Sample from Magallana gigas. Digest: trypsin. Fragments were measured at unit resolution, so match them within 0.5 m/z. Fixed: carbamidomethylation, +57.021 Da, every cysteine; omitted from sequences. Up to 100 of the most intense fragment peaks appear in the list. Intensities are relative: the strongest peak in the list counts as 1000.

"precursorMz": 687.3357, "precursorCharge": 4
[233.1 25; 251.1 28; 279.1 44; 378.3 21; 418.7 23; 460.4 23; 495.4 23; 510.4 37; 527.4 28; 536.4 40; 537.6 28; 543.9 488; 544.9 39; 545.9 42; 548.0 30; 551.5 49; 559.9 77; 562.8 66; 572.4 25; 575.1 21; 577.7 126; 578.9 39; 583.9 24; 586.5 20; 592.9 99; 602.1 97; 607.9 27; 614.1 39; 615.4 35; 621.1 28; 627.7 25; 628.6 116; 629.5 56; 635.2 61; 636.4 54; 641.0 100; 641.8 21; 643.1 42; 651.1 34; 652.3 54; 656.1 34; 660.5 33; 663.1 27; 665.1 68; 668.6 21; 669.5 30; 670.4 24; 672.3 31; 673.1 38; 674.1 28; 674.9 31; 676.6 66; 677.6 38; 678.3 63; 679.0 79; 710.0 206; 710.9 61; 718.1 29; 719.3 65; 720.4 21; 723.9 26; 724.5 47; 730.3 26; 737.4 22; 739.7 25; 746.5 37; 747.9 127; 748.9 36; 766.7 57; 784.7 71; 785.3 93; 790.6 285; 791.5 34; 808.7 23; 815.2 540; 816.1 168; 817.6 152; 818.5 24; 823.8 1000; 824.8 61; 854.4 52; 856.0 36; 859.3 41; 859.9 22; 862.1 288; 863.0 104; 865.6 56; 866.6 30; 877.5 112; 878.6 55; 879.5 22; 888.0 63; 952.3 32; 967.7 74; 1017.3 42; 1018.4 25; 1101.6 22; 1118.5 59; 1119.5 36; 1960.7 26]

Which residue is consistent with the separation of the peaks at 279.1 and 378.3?
A gap of 99.2 fits valine (V), residue mass 99.1.

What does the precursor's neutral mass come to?
From (m/z − 1.00728) × 4 we get 2745.314 Da.

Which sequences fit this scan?
YDVQAHVGFTPLYMAAQEGHADVVK (confidence 99%)

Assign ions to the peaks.
460.4: y4+
854.4: y8+
628.6: y12++
710.0: y13++
766.7: y14++
815.2: y15++
543.9: y15+++
865.6: y16++
577.7: y16+++
967.7: y18++
747.9: y21+++
790.6: y22+++
823.8: y23+++
862.1: y24+++
279.1: b2+
378.3: b3+
1118.5: b10+
746.5: b13++
817.6: y23-H2O+++
251.1: a2+
785.3: a7+
1119.5: b10+ isotope

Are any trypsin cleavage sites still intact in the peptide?
No, none.

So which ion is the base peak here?
The ion y23+++ gives the peak at m/z 823.8; it corresponds to the last 23 residues (VQAHVGFTPLYMAAQEGHADVVK), charge 3+.

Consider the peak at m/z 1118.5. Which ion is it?
At m/z 1118.5 the ion is b10+, which denotes the first 10 residues (YDVQAHVGFT), charge 1+.

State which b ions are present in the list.
b2, b3, b10 and b13.